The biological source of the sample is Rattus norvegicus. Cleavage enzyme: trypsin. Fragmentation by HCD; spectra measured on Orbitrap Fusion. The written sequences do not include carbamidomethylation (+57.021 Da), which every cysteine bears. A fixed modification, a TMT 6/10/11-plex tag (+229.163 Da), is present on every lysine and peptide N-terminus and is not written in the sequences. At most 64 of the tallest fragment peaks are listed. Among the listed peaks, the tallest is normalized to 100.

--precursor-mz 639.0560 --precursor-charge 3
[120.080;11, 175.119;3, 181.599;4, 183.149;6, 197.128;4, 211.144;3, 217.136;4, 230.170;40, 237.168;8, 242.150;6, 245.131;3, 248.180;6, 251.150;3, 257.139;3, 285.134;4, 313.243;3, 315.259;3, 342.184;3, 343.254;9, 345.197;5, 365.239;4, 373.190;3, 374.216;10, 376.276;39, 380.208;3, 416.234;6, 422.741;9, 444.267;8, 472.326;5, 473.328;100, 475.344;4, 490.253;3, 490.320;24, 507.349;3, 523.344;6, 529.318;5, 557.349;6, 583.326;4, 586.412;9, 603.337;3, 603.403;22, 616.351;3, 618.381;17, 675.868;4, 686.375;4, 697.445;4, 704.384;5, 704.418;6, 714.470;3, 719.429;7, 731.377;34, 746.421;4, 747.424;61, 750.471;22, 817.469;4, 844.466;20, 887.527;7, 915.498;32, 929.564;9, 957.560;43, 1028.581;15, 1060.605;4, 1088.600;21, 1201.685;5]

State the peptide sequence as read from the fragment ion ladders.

The precursor is at m/z 639.0560, its charge is 3+, and its neutral mass is 1914.146 Da.

The y series is read from the C-terminus and starts from water plus a proton (19.018):
y1 376.276: +357.258 = K(+229.16)
y2 473.328: +97.052 = P
y3 586.412: +113.084 = L/I
y4 714.470: +128.058 = Q
Interval from the last y ion to the full peptide (MH+): 1200.68 = an open gap

b series | from N-terminus | start H+ (1.007):
b1 343.254: +342.247 = L/I with the terminal +229.16
b2 490.320: +147.066 = F
b3 618.381: +128.061 = Q
b4 747.424: +129.043 = E
b6 957.560: +210.136 = a gap that fits L/I + P (order open)
b7 1088.600: +131.040 = M
b8 1201.685: +113.085 = L/I

Reading, N- to C-terminus: LFQE<210.136>MLQLPK (unresolved stretches are given as masses). L is written for L/I.

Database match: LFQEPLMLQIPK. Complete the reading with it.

210.136 = PL (calculated 210.137)
Peptide mass: 1914.142 Da (calculated).

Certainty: near certain
Peak assignments:
| m/z | ion |
|---|---|
| 120.080 | imm F |
| 183.149 | internal PL-CO |
| 211.144 | internal PL |
| 217.136 | internal LM-CO |
| 230.170 | cleaved tag |
| 237.168 | y2(2+) |
| 242.150 | internal LQ |
| 245.131 | internal LM |
| 315.259 | a1 |
| 342.184 | internal PLM |
| 343.254 | b1 |
| 373.190 | internal MLQ |
| 376.276 | y1 |
| 473.328 | y2 |
| 490.320 | b2 |
| 583.326 | internal PLMLQ |
| 586.412 | y3 |
| 618.381 | b3 |
| 697.445 | y4-NH3 |
| 704.418 | y10-H2O(2+) |
| 714.470 | y4 |
| 719.429 | a4 |
| 747.424 | b4 |
| 929.564 | a6 |
| 957.560 | b6 |
| 1060.605 | a7 |
| 1088.600 | b7 |
| 1201.685 | b8 |
Likely also present: DALSDLALHFLNK, 3+, precursor 639.04. Ions: b2 416.234, b3 529.318, y3 603.403, b4 616.351, b5 731.377, y4 750.471, b6 844.466, y5 887.527, b7 915.498, b8 1028.581